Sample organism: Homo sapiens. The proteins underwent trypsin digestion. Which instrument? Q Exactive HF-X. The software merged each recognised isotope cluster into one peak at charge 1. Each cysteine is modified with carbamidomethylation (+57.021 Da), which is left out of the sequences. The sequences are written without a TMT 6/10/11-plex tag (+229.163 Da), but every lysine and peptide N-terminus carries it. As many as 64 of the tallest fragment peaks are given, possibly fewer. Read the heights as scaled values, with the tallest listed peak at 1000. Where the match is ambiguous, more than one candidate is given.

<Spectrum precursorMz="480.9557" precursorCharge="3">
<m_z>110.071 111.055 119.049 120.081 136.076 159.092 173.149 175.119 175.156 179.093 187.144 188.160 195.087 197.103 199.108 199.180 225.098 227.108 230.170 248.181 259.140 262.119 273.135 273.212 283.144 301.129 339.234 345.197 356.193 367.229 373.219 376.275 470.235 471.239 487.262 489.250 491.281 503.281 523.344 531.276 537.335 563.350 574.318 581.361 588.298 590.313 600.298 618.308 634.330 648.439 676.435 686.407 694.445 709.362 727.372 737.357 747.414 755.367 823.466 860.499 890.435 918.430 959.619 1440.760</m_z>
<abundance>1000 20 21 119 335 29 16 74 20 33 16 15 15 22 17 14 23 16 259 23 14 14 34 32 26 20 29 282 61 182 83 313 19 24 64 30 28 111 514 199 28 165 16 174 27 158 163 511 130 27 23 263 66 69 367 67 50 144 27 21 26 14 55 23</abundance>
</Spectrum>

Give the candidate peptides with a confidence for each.
HITLIFNPTR (99%)

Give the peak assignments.
immonium H at 110.07 | whole tag at 230.17 | b1 at 367.23 | b3 at 581.36 | b3-H2O at 563.35 | y5 at 634.33 | immonium F at 120.08 | y3 at 373.22 | y1 at 175.12 | b4 at 694.45 | y4 at 487.26 | y3-NH3 at 356.19 | y6 at 747.41 | a1 at 339.23 | b4-H2O at 676.44 | y7 at 860.50 | y4-NH3 at 470.24 | y2-NH3 at 259.14

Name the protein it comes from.
BOS complex subunit NOMO1 (NOMO1, Q15155), residues 1140 to 1149 (other genes whose proteins hold it: 2).

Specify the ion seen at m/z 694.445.
The peak at m/z 694.445 belongs to b4, i.e. the first 4 residues (HITL), charge 1+.